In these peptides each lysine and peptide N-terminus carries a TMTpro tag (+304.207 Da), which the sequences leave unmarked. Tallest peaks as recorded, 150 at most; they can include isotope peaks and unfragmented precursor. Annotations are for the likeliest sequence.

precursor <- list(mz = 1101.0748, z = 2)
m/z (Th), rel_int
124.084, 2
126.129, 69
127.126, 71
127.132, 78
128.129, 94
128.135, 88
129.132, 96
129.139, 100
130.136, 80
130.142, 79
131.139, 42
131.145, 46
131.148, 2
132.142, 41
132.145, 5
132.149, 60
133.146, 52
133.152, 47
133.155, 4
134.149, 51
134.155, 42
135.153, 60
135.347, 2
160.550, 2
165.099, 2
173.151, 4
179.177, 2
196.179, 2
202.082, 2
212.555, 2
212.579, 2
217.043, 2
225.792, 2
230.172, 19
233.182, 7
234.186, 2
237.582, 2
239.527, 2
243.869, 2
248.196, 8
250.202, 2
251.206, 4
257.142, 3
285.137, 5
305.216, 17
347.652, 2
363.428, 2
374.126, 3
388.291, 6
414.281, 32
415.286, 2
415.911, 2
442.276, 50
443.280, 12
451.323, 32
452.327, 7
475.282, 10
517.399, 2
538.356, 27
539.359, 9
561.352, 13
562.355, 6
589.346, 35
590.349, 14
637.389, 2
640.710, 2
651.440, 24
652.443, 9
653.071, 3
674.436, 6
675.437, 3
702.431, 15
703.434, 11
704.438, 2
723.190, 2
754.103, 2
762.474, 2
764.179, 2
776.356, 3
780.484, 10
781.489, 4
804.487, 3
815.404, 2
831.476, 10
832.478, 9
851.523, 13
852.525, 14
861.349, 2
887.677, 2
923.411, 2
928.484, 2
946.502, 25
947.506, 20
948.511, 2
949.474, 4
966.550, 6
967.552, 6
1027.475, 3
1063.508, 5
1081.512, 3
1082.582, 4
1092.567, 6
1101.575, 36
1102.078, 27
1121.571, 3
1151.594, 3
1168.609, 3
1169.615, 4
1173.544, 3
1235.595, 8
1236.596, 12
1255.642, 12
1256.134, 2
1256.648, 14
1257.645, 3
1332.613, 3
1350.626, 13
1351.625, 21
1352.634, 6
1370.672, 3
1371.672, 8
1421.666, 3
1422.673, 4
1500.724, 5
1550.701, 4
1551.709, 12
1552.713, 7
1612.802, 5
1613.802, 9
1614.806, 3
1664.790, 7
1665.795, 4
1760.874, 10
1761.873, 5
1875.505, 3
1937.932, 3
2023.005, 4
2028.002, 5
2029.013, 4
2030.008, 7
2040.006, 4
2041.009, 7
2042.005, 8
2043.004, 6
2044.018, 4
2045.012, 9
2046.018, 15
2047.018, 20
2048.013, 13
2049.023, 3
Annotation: 451.323 y1+ | 538.356 y2+ | 651.440 y3+ | 780.484 y4+ | 851.523 y5+ | 966.550 y6+ | 1168.609 y8+ | 1255.642 y9+ | 1370.672 y10+ | 1612.802 y12+ | 442.276 b1+ | 589.346 b2+ | 702.431 b3+ | 831.476 b4+ | 946.502 b5+ | 1235.595 b8+ | 1350.626 b9+ | 1421.666 b10+ | 1550.701 b11+ | 762.474 y4-H2O+ | 928.484 b5-H2O+ | 1332.613 b9-H2O+ | 414.281 a1+ | 561.352 a2+ | 674.436 a3+ | 1092.567 precursor-NH3++ | 305.216 intact tag | 126.129 reporter | 127.126 reporter | 127.132 reporter | 128.129 reporter | 128.135 reporter | 129.132 reporter | 129.139 reporter | 130.136 reporter | 130.142 reporter | 131.139 reporter | 131.145 reporter | 131.148 reporter | 132.142 reporter | 132.145 reporter | 132.149 reporter | 133.146 reporter | 133.152 reporter | 133.155 reporter | 134.149 reporter | 134.155 reporter | 135.153 reporter | 415.286 a1+ 13C | 443.280 b1+ 13C | 452.327 y1+ 13C | 539.359 y2+ 13C | 562.355 a2+ 13C | 590.349 b2+ 13C | 652.443 y3+ 13C | 675.437 a3+ 13C | 703.434 b3+ 13C | 704.438 b3+ 13C2 | 781.489 y4+ 13C | 832.478 b4+ 13C | 852.525 y5+ 13C | 947.506 b5+ 13C | 948.511 b5+ 13C2 | 967.552 y6+ 13C | 1169.615 y8+ 13C | 1236.596 b8+ 13C | 1256.648 y9+ 13C | 1257.645 y9+ 13C2 | 1351.625 b9+ 13C | 1352.634 b9+ 13C2 | 1422.673 b10+ 13C | 1613.802 y12+ 13C | 1614.806 y12+ 13C2
Ranking:
- HFLEDSSDDAELSK - high
PTMs: only the fixed ones
Calculated monoisotopic mass: 2200.1145 Da
Intensity explained: 82%

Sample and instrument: Material from Mus musculus was analysed. The sample: run type: fraction series; material: cerebellum; fraction: 54. Digestion enzyme: trypsin. How were the spectra acquired? On Orbitrap Exploris 480, using HCD.